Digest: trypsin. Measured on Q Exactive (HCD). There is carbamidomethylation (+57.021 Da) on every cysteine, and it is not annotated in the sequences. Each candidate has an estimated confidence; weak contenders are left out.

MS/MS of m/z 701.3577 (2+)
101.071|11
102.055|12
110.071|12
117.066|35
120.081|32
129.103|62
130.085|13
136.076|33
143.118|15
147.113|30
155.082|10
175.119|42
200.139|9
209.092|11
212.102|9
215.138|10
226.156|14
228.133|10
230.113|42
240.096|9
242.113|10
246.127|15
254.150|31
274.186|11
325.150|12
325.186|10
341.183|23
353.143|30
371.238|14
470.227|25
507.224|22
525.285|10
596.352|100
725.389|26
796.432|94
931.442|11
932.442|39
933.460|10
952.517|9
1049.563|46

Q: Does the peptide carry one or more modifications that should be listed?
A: Yes, modified as follows: cyclisation to pyroglutamate on the N-terminus.

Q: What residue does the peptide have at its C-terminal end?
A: Arginine (R).

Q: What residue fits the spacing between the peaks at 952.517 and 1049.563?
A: Delta = 97.046; match: proline (P) (residue mass 97.053).

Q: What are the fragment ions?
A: 175.119 = y1 +R, 274.186 = y2 +V, 371.238 = y3 +P, 596.352 = y6 +PGA, 725.389 = y7 +E, 796.432 = y8 +A, 952.517 = y10 +GV, 1049.563 = y11 +P, 525.285 = y11++, 209.092 = b2 +(pyro)-QP, 353.143 = b4 +GS, 507.224 = b6 +PG, 325.150 = a4, 155.082 = internal PG, 228.133 = internal GVA, 242.113 = internal PGS, 254.150 = internal PGV, 325.186 = internal PGVA, 341.183 = internal SPGV, 101.071 = Q immonium, 102.055 = E immonium

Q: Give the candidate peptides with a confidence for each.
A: (pyro)-QPGSPGVAEPGAPVR
Certainty: 0.99

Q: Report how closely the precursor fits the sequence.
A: With a calculated m/z of 701.3597, the error comes to -2.8 ppm.

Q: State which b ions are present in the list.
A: b2, b4 and b6.